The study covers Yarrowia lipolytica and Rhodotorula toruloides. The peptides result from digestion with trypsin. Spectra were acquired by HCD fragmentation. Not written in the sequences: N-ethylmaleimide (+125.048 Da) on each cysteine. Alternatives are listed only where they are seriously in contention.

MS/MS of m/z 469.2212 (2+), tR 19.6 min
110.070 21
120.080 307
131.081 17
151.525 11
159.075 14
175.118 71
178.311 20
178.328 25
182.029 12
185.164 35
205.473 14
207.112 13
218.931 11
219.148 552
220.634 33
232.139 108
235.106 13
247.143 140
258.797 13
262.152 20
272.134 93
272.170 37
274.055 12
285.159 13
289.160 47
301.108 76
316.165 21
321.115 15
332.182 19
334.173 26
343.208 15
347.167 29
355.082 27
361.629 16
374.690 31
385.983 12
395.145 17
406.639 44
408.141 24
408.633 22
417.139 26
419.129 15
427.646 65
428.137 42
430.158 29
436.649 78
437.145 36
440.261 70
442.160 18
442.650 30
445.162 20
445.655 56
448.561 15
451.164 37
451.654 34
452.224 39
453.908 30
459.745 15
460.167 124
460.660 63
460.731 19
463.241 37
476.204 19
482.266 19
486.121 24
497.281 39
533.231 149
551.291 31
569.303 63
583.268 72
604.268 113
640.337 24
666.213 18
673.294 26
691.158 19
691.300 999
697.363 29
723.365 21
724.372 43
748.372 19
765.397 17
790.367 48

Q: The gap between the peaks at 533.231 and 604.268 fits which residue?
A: Subtraction gives 71.037, which matches the residue mass of alanine (A) (71.037).

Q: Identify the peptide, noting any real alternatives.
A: {"FVSAGEDGR": "99%"}

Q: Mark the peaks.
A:
120.080: imm F
131.081: int(SA-CO)
159.075: int(SA)
175.118: y1
219.148: a2
232.139: y2
247.143: b2
316.165: b3-H2O
334.173: b3
347.167: y3
476.204: y4
533.231: y5
604.268: y6
673.294: y7-H2O
691.300: y7
790.367: y8

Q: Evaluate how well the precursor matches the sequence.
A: With a calculated m/z of 469.2223, the error comes to -2.4 ppm.